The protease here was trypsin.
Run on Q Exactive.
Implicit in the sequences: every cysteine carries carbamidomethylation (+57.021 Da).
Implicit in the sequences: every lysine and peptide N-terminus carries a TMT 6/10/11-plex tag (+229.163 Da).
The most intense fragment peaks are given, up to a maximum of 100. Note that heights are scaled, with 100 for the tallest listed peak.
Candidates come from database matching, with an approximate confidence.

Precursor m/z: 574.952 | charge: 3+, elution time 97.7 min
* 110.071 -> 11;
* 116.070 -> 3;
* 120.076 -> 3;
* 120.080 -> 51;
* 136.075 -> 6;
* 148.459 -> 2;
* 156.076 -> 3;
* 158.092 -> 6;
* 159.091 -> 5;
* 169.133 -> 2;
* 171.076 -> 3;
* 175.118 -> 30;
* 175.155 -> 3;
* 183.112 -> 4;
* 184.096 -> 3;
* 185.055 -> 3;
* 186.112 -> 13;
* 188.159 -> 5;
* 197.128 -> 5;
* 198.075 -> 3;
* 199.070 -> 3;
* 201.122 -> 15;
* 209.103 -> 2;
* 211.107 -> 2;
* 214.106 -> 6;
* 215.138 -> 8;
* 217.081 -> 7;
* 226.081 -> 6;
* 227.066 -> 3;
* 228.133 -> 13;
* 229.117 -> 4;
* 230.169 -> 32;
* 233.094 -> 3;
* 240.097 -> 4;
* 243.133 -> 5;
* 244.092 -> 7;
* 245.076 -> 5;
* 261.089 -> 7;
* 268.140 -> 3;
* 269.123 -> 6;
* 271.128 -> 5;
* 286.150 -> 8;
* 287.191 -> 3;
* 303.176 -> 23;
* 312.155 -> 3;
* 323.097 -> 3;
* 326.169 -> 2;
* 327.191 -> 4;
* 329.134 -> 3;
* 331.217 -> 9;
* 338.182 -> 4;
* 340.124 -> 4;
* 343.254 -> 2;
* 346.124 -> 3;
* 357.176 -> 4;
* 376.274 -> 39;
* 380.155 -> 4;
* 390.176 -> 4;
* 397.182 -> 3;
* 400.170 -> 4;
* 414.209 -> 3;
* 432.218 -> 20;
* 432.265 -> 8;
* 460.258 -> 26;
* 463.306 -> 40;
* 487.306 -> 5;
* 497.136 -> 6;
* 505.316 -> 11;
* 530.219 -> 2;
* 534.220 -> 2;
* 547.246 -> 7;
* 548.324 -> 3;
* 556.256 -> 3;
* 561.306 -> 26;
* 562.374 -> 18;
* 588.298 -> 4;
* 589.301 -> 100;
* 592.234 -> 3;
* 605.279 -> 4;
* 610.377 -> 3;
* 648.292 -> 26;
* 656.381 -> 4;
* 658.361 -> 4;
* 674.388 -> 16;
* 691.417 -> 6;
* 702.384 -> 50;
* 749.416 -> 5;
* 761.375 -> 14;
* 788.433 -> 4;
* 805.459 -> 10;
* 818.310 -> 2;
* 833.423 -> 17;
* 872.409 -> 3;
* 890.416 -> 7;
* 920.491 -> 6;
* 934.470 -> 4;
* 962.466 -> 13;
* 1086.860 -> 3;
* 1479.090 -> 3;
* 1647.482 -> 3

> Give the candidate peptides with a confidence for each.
{"TEELMELTDEQR": 0.99}

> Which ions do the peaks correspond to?
| m/z | ion |
|---|---|
| 589.301 | b3 |
| 702.384 | b4 |
| 230.169 | intact tag |
| 175.118 | y1 |
| 460.258 | b2 |
| 648.292 | y5 |
| 561.306 | a3 |
| 303.176 | y2 |
| 432.218 | y3 |
| 833.423 | b5 |
| 674.388 | a4 |
| 761.375 | y6 |
| 962.466 | b6 |
| 331.217 | b1 |
| 215.138 | int. LT |
| 286.150 | y2-NH3 |
| 432.265 | a2 |
| 547.246 | y4 |
| 261.089 | int. ME |
| 217.081 | int. TD |
| 890.416 | y7 |
| 158.092 | y1-NH3 |
| 197.128 | int. LT-H2O |
| 243.133 | int. EL |
| 245.076 | int. DE |
| 934.470 | a6 |
| 414.209 | y3-H2O |
| 872.409 | y7-H2O |
| 199.070 | int. TD-H2O |
| 233.094 | int. ME-CO |
| 346.124 | int. TDE |
| 227.066 | int. DE-H2O |
| 530.219 | y4-NH3 |